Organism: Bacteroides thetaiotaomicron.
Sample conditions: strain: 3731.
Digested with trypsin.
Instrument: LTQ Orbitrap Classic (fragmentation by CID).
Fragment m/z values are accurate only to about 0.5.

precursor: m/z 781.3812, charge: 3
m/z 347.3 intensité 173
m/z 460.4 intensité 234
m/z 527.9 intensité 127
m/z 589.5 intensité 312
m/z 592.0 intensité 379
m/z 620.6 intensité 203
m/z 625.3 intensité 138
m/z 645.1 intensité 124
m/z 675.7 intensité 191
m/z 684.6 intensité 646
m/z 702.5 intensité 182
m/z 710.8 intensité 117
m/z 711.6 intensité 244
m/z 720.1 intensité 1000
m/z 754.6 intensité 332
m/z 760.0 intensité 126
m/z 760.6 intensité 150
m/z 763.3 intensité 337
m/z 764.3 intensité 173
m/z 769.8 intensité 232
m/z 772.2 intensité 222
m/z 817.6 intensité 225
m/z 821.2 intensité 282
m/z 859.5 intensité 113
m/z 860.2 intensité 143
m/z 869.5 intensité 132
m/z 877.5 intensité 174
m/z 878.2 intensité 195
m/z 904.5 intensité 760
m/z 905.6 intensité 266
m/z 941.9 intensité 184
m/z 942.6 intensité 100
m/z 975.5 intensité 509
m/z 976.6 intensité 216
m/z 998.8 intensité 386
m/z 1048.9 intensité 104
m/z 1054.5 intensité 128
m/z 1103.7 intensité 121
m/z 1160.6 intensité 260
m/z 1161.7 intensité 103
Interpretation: VM(+15.99)IHQPM(+15.99)GGAQGQASDIEITAR
How sure: confident
Elemental formula: C96H160N30O34S2 | Calculated monoisotopic mass: 2341.1155 Da | Share of listed intensity explained: 81% | Cleavages seen: 12 of 21 | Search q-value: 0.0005 | From protein: ATP-dependent Clp protease proteolytic subunit (clpP, Q8A129) | Species: Bacteroides thetaiotaomicron
Ions assigned: 347.3: y3; 460.4: y4; 527.9: b10 2+; 589.5: y5; 592.0: b11 2+; 620.6: b12 2+; 625.3: b5; 645.1: y12 2+; 684.6: b13 2+; 702.5: y6; 720.1: b14 2+; 754.6: b15-H2O 2+; 763.3: b15 2+; 817.6: y7; 821.2: b16 2+; 859.5: y17 2+; 869.5: b7; 877.5: b17 2+; 904.5: y8; 905.6: y8 13C; 941.9: b18 2+; 975.5: y9; 976.6: y9 13C; 998.8: b19 2+; 1048.9: y20 2+ or b20 2+; 1054.5: b10; 1103.7: y10; 1160.6: y11; 1161.7: y11 13C